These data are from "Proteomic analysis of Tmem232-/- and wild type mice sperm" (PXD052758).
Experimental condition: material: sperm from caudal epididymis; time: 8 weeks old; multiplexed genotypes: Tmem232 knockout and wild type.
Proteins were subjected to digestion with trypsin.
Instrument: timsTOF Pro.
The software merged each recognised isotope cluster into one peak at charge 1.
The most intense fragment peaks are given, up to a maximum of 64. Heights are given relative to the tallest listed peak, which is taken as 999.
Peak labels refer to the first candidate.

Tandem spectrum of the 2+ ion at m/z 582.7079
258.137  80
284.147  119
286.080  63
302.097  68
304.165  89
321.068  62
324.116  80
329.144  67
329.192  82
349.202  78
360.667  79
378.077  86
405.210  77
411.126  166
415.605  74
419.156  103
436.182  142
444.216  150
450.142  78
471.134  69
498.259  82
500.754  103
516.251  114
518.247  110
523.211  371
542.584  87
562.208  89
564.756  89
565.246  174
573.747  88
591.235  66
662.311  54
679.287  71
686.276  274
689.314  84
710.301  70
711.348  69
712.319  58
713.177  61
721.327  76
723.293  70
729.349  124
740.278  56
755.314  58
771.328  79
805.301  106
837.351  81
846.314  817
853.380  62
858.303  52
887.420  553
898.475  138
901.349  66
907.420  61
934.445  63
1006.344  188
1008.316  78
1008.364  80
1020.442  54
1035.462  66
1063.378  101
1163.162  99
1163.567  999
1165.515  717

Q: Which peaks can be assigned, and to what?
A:
* 436.182 = y3 +C[+57.0215]EK
* 523.211 = y4 +S
* 686.276 = y5 +Y
* 846.314 = y6 +C[+57.0215]
* 1006.344 = y7 +C[+57.0215]
* 1063.378 = y8 +G
* 419.156 = y3-NH3

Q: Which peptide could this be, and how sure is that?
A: TGC[+57.0215]C[+57.0215]YSC[+57.0215]EK (99%)

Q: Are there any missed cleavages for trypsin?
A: No, none.